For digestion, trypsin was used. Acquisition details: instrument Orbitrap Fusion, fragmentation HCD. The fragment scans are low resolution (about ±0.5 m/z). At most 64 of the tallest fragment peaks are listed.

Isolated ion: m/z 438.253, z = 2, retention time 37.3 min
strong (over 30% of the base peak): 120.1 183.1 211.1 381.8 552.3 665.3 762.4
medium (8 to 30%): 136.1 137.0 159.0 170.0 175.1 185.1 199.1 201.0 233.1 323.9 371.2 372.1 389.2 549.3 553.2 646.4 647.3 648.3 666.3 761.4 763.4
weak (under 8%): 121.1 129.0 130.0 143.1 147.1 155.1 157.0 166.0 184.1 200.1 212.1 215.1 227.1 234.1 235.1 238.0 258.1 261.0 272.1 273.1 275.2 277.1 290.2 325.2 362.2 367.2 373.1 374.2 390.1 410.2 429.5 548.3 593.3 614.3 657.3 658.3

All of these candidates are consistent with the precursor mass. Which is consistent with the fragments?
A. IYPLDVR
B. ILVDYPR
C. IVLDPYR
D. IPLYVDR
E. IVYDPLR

It's D: IPLYVDR.

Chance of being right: 99%
Annotated peaks: 381.8 = y6++; 552.3 = y4; 665.3 = y5; 183.1 = a2; 762.4 = y6; 211.1 = b2; 175.1 = y1; 553.2 = y4 isotope; 666.3 = y5 isotope; 389.2 = y3; 372.1 = y3-NH3; 763.4 = y6 isotope; 136.1 = Y immonium; 371.2 = y3-H2O; 648.3 = y5-NH3; 273.1 = y2-NH3; 272.1 = y2-H2O; 157.0 = y1-H2O; 290.2 = y2; 390.1 = y3 isotope